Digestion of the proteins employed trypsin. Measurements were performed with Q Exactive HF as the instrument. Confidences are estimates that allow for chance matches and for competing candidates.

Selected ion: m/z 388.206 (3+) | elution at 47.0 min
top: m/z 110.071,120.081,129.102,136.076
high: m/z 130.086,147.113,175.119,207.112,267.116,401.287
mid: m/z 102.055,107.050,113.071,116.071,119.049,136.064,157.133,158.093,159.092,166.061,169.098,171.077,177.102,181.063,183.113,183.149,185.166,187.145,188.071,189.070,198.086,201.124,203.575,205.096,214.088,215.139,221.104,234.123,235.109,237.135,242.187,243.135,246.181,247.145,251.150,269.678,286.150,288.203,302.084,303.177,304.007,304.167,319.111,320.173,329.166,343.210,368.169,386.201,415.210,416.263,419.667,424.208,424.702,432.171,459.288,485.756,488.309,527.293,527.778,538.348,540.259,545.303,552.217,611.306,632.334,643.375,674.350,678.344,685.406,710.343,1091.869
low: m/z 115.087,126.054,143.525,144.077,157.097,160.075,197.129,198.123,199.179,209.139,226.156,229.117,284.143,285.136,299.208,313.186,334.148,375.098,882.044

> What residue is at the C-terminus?
Arginine (R)

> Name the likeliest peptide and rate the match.
KM[+15.9949]SDFHLIR
Est. probability: 0.99

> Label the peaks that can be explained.
m/z 120.081: imm(F)
m/z 110.071: imm(H)
m/z 175.119: y(1)
m/z 401.287: y(3)
m/z 288.203: y(2)
m/z 343.210: y(5)++
m/z 538.348: y(4)
m/z 269.678: y(4)++
m/z 685.406: y(5)
m/z 158.093: y(1)-NH3

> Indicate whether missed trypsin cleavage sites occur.
1 missed, following K1.

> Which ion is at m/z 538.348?
Peak m/z 538.348 -> y(4): the last 4 residues (HLIR), charge 1+.

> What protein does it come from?
Pyridoxamine 5'-phosphate oxidase family protein (HCCG_00641, A0ABN0B978), residues 205 to 213 (other genes whose proteins hold it: 1).